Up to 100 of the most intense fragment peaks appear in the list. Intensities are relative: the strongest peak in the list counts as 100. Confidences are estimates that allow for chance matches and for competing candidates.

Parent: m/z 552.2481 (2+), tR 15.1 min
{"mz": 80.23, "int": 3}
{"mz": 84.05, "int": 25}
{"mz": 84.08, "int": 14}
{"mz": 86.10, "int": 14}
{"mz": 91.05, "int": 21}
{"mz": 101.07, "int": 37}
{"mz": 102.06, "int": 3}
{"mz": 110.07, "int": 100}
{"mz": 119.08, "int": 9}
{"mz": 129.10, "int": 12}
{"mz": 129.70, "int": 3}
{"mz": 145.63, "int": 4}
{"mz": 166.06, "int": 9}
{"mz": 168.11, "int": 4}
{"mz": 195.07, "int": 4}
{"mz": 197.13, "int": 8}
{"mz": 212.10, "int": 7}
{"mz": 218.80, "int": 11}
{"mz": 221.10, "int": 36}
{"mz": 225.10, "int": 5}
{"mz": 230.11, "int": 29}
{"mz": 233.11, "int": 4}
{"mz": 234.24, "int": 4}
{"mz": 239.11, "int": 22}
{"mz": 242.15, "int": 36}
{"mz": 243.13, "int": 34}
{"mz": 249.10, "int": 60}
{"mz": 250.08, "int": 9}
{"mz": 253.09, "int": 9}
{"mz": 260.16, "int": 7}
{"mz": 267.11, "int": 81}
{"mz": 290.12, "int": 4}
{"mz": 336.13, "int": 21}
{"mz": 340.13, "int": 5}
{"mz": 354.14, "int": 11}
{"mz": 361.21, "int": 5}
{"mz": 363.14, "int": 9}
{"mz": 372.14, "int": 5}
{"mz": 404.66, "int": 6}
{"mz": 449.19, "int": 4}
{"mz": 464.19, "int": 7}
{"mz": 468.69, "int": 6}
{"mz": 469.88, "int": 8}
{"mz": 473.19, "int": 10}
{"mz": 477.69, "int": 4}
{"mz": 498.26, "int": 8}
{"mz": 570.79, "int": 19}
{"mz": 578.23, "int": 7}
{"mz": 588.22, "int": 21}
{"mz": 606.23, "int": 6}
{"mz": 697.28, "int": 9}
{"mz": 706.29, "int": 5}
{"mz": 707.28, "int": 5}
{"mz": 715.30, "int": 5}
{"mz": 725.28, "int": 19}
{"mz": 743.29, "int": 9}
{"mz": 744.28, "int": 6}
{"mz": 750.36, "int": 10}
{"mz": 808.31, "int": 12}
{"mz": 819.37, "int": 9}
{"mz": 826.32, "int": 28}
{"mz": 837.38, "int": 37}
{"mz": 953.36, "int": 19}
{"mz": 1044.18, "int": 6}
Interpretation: EHSHDHTQL (99%)
PTMs: none
Molecular formula: C45H66N16O17
Theoretical neutral mass: 1102.4792 Da
Backbone bonds with an ion: 5 of 8
Taxon: Homo sapiens
Stretches of unproven order: E1-H2, H4-D5, Q8-L9
Matched peaks: 260.16 = y2 | 361.21 = y3 | 498.26 = y4 | 750.36 = y6 | 837.38 = y7 | 267.11 = b2 | 354.14 = b3 | 606.23 = b5 | 743.29 = b6 | 372.14 = b6++ | 242.15 = y2-H2O | 243.13 = y2-NH3 | 819.37 = y7-H2O | 249.10 = b2-H2O | 336.13 = b3-H2O | 473.19 = b4-H2O | 588.22 = b5-H2O | 725.28 = b6-H2O | 363.14 = b6-H2O++ | 826.32 = b7-H2O | 477.69 = b8-H2O++ | 102.06 = a1 | 239.11 = a2 | 578.23 = a5 | 212.10 = int TQ-H2O | 225.10 = int HS | 230.11 = int TQ | 253.09 = int HD | 340.13 = int SHD | 84.05 = immonium E-H2O | 86.10 = immonium L/I | 101.07 = immonium Q | 110.07 = immonium H

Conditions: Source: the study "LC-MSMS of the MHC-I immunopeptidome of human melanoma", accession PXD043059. The sample was sourced from Homo sapiens. Sample details: extract: MHC class I immunoprecipitated peptides. Was there a digestion step? No, the peptides were measured without protease treatment. MS instrument: orbitrap.